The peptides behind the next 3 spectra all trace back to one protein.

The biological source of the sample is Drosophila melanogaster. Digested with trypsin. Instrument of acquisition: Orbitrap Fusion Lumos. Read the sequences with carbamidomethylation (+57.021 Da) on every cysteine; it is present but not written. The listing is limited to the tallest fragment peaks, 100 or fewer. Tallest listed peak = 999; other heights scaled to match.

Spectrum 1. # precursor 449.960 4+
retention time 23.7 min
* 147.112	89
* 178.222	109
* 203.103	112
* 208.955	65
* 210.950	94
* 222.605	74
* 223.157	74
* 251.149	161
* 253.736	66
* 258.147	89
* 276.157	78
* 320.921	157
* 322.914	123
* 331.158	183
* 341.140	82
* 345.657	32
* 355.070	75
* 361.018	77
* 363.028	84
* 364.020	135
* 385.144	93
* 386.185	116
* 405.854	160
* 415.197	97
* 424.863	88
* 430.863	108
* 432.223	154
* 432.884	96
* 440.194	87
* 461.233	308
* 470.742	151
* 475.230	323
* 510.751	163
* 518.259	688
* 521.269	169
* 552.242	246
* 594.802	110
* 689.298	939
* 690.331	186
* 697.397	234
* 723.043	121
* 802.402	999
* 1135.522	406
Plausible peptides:
#1 HLEGDHLFADGSGGQEK (prob. 99%)
Ion assignments: 147.112 (y1) | 222.605 (y4-NH3++) | 223.157 (a2) | 251.149 (b2) | 258.147 (y2-H2O) | 276.157 (y2) | 461.233 (y4) | 475.230 (b8++) | 510.751 (b9++) | 518.259 (y5) | 552.242 (b5) | 689.298 (b6) | 1135.522 (b10)

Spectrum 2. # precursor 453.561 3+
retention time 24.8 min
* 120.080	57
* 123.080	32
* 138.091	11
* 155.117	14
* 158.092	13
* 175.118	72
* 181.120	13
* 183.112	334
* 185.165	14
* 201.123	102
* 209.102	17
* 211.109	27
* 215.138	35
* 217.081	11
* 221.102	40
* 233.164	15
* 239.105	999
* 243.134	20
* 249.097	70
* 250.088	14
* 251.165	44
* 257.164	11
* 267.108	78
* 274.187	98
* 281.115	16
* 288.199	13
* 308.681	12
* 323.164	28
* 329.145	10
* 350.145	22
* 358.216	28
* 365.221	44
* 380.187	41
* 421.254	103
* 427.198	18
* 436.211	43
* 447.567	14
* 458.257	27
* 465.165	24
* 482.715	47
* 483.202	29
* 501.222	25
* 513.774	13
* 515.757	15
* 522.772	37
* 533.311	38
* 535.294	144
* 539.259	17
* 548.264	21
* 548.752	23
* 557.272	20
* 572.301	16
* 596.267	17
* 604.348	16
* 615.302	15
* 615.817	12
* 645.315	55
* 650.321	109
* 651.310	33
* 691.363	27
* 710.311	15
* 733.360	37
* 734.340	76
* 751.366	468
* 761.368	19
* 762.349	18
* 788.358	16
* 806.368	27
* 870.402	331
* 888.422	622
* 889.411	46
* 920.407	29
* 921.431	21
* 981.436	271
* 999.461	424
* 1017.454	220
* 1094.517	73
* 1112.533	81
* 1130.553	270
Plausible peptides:
#1 EVIEHTDNFVR (prob. 99%)
Ion assignments: 120.080 (F immonium) | 158.092 (y1-NH3) | 175.118 (y1) | 201.123 (a2) | 211.109 (b2-H2O) | 215.138 (IE-CO internal) | 217.081 (TD internal) | 243.134 (IE internal) | 249.097 (EH-H2O internal) | 257.164 (y2-NH3) | 267.108 (EH internal) | 274.187 (y2) | 421.254 (y3) | 436.211 (y7-NH3++) | 535.294 (y4) | 557.272 (y9-NH3++) | 650.321 (y5) | 733.360 (y6-H2O) | 734.340 (y6-NH3) | 751.366 (y6) | 806.368 (b7-H2O) | 870.402 (y7-H2O) | 888.422 (y7) | 920.407 (b8-H2O) | 999.461 (y8-H2O) | 1017.454 (y8) | 1112.533 (y9-H2O) | 1130.553 (y9)

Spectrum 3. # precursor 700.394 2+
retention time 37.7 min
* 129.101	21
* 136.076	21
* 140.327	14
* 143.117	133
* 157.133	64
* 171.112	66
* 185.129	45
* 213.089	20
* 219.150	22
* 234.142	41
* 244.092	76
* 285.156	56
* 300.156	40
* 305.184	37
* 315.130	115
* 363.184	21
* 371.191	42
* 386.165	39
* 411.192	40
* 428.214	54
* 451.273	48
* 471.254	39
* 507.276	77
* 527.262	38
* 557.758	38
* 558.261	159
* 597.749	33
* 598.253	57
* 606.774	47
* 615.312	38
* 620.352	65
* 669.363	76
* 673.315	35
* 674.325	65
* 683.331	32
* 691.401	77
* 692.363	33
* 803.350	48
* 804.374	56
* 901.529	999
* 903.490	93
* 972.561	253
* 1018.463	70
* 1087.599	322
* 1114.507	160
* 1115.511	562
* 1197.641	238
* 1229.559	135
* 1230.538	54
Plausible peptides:
#1 LAQDAPLALTTTGK (prob. 99%)
Ion assignments: 129.101 (y1-H2O) | 157.133 (a2) | 185.129 (b2) | 244.092 (QD internal) | 305.184 (y3) | 315.130 (AQD internal) | 386.165 (AQDA internal) | 411.192 (b4-NH3) | 428.214 (b4) | 451.273 (y9++) | 507.276 (y5) | 620.352 (y6) | 691.401 (y7) | 692.363 (b7-NH3) | 901.529 (y9) | 972.561 (y10) | 1087.599 (y11) | 1197.641 (y12-H2O)

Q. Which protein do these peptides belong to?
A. Activator protein 4 (crp, Q9V406).

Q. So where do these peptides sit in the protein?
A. EVIEHTDNFVR (311-321), HLEGDHLFADGSGGQEK (466-482), LAQDAPLALTTTGK (509-522).

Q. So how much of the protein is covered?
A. In residues: 42 of 631, or 7%.